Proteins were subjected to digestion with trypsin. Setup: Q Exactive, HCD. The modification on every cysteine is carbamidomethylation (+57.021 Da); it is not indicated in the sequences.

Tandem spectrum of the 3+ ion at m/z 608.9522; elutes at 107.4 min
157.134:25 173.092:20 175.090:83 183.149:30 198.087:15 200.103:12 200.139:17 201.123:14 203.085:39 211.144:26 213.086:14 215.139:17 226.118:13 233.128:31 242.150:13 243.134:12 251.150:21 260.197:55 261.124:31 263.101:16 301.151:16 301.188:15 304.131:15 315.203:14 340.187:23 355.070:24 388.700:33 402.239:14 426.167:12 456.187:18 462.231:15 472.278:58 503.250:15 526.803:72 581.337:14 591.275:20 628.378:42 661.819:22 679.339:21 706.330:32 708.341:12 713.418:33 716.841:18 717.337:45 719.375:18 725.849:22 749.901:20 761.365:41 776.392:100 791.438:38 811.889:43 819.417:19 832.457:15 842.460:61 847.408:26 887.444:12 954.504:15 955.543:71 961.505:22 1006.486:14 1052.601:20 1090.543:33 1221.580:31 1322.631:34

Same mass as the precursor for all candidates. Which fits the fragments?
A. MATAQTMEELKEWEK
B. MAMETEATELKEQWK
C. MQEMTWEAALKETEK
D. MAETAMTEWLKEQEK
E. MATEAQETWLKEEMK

Best fit: A
b and y ion matches: 15 for A, 3 for B, 1 for C, 3 for D and 5 for E.

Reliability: 99%
Interpreted peaks: 175.090 a2; 203.085 b2; 301.151 int(TAQ); 304.131 b3; 462.231 y3; 591.275 y4; 661.819 y10++; 716.841 y11-H2O++; 717.337 y11-NH3++; 719.375 y5; 725.849 y11++; 761.365 y12++; 811.889 y13++; 832.457 y6; 847.408 y14++; 961.505 y7; 1090.543 y8; 1221.580 y9; 1322.631 y10